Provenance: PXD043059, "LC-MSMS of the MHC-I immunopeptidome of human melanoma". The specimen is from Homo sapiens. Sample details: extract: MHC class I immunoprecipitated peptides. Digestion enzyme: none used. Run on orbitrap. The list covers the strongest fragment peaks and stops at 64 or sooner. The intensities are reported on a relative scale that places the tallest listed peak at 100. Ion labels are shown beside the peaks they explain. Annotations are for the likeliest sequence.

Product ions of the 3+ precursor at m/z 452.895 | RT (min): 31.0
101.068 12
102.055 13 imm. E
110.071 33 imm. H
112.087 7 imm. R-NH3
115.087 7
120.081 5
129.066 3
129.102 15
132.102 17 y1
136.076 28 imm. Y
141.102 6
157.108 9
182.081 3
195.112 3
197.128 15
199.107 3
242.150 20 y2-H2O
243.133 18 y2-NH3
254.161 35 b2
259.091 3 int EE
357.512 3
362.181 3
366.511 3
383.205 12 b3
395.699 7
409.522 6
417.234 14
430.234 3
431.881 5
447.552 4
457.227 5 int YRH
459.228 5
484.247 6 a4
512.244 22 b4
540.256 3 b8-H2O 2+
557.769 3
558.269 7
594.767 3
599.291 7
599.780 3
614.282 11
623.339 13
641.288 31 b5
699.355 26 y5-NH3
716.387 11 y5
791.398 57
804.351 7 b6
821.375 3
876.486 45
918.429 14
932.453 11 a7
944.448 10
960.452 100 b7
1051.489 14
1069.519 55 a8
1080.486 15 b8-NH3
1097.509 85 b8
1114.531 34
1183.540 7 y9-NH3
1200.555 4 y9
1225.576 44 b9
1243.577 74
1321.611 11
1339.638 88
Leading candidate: RPEEEYRHQL
Certainty: 0.99
Formula: C58H89N19O19; Monoisotopic mass: 1355.6582 Da; Matched intensity: 54%; Bond coverage: 9 of 9; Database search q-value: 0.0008; Neutral mass: 1355.663 Da